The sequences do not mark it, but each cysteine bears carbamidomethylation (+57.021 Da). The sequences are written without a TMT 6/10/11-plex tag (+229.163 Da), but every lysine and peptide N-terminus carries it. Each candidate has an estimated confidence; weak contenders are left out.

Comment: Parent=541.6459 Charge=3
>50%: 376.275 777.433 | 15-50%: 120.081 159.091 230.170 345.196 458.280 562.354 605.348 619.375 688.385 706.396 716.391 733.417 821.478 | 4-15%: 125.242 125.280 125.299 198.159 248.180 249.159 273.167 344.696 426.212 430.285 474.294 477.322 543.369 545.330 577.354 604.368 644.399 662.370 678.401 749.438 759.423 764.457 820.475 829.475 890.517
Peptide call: DLFTALNGWK
Posterior probability: 99%
Mass error: -4.6 ppm | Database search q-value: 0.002 | Protein match: Grancalcin (GCA, A0A8C4ZW58) | Stretches of unproven order: none
Explained peaks: 376.28 = y1 | 777.43 = b5 | 706.40 = b4 | 688.39 = b4-H2O | 605.35 = b3 | 458.28 = b2 | 120.08 = Imm-F | 619.38 = y3 | 230.17 = intact tag | 733.42 = y4 | 345.20 = b1 | 159.09 = Imm-W | 562.35 = y2 | 716.39 = y4-NH3 | 759.42 = b5-H2O | 545.33 = y2-NH3 | 749.44 = a5 | 273.17 = y2-NH3²⁺ | 430.29 = a2 | 890.52 = b6 | 577.35 = a3 | 678.40 = a4 | 829.48 = y5-NH3

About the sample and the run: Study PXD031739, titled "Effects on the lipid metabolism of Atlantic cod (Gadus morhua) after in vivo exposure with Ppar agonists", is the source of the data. The biological material was derived from Gadus morhua. Sample details: material: liver. Enzymatic digestion was performed using trypsin. For these measurements the instrument was Q Exactive and fragmentation was done by HCD.